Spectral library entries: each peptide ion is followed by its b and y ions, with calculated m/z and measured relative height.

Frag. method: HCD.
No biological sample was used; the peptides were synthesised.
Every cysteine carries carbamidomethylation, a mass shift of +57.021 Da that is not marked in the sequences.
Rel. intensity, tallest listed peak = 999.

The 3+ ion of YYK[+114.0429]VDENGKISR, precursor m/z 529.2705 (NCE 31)
175.119 / 90 y1
252.169 / 20 y4²⁺
262.151 / 140 y2
280.679 / 80 y5²⁺
327.134 / 110 b2
337.701 / 100 y6²⁺
375.235 / 260 y3
402.222 / 130 y7²⁺
459.736 / 220 y8²⁺
503.330 / 40 y4
509.270 / 579 y9²⁺
560.352 / 160 y5
569.272 / 220 b3
630.339 / 999 y10²⁺
668.340 / 60 b4
674.394 / 100 y6
711.870 / 400 y11²⁺
783.367 / 20 b5
803.437 / 100 y7
918.464 / 250 y8
1017.532 / 140 y9

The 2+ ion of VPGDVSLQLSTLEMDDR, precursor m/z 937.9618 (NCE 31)
175.119 / 330 y1
197.128 / 110 b2
254.150 / 40 b3
290.146 / 450 y2
369.177 / 799 b4
405.173 / 60 y3
468.245 / 130 b5
536.213 / 200 y4
555.277 / 70 b6
665.256 / 170 y5
668.361 / 60 b7
778.340 / 130 y6
796.420 / 100 b8
879.388 / 310 y7
888.428 / 569 y16²⁺
909.504 / 60 b9
966.420 / 829 y8
1079.504 / 769 y9
1207.562 / 809 y10
1320.646 / 470 y11
1407.678 / 999 y12
1506.747 / 210 y13
1621.774 / 50 y14
1678.795 / 350 y15
1775.848 / 70 y16

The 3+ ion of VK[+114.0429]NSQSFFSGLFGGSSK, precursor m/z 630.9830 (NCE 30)
147.113 / 200 y1
234.145 / 80 y2
321.177 / 50 y3
342.214 / 70 b2
348.190 / 60 y7²⁺
378.198 / 50 y4
379.693 / 70 b6²⁺
435.220 / 440 y5
453.227 / 40 b7²⁺
456.257 / 50 b3
493.751 / 40 y10²⁺
582.288 / 669 y6
671.347 / 130 b5
695.372 / 190 y7
752.394 / 669 y8
758.379 / 310 b6
839.426 / 999 y9
905.448 / 350 b7
986.494 / 609 y10
1052.516 / 60 b8
1133.563 / 90 y11
1196.569 / 50 b10
1220.595 / 80 y12

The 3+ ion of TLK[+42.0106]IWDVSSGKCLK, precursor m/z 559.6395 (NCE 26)
147.113 / 20 y1
215.139 / 120 b2
346.692 / 20 y6²⁺
385.245 / 130 b3
390.208 / 40 y7²⁺
420.228 / 20 y3
439.742 / 70 y8²⁺
497.255 / 40 y9²⁺
498.329 / 30 b4
590.295 / 310 y10²⁺
605.344 / 30 y5
646.837 / 480 y11²⁺
692.376 / 60 y6
731.890 / 999 y12²⁺
779.408 / 150 y7
788.432 / 60 y13²⁺
799.435 / 40 b6
878.476 / 50 y8
993.503 / 80 y9
1179.583 / 120 y10
1292.667 / 10 y11